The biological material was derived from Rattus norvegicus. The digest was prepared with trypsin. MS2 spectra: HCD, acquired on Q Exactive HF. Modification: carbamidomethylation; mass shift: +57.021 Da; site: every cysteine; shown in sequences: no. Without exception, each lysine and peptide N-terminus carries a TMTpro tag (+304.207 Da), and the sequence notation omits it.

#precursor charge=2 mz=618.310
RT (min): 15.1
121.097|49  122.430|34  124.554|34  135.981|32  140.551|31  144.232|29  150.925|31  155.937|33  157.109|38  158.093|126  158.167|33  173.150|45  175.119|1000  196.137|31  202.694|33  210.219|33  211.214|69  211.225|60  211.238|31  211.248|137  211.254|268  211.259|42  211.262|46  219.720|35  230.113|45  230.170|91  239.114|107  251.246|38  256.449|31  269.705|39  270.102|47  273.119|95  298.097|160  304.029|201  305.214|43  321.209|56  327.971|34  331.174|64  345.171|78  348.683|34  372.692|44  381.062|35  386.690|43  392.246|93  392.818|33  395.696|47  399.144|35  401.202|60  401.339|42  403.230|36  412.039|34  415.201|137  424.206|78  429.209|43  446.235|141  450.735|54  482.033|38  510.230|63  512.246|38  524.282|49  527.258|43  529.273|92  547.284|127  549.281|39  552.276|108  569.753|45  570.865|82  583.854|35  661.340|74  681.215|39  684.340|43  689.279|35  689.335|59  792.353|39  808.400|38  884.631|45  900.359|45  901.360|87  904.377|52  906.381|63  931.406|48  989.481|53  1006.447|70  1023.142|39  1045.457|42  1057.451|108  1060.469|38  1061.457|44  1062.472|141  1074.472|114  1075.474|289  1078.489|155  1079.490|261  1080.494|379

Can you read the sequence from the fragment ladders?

Precursor at m/z 618.310 and 2+, hence neutral mass 1234.605 Da.

With water plus a proton (19.018) as the starting point, the y ladder from the C-terminus reads:
y1 175.119: +156.101 = R
y(n) 446.235: +271.116 = a gap that may be D + R (this step gives no order)
y(n) 547.284: +101.049 = T
y(n) 684.340: +137.056 = H
Whole peptide (MH+) minus the last y ion: 551.27 = a gap that may be C(+57.02) + S, after taking off the terminal +304.21 (this step gives no order)

From a start of one proton (1.007), the b ions read from the N-terminal end:
b1 392.246: +391.239 = S with the terminal +304.21
b2 552.276: +160.030 = C(+57.02)
b3 689.335: +137.059 = H

Combined: SCHT(271.116 Da)R. These steps give only the mass of each gap.

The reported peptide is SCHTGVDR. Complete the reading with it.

271.116: GVD, 271.117 by calculation
Total: 1234.605 Da calculated, 1234.605 Da from the precursor.

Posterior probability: 0.99
Fragment assignments:
| m/z | ion |
|---|---|
| 175.119 | y1+ |
| 446.235 | y4+ |
| 547.284 | y5+ |
| 684.340 | y6+ |
| 392.246 | b1+ |
| 552.276 | b2+ |
| 689.335 | b3+ |
| 395.696 | b4++ |
| 424.206 | b5++ |
| 157.109 | y1-H2O+ |
| 158.093 | y1-NH3+ |
| 273.119 | y2-NH3+ |
| 429.209 | y4-NH3+ |
| 529.273 | y5-H2O+ |
| 386.690 | b4-H2O++ |
| 415.201 | b5-H2O++ |
| 524.282 | a2+ |
| 661.340 | a3+ |
| 399.144 | int(CHT) |
| 305.214 | tag ion |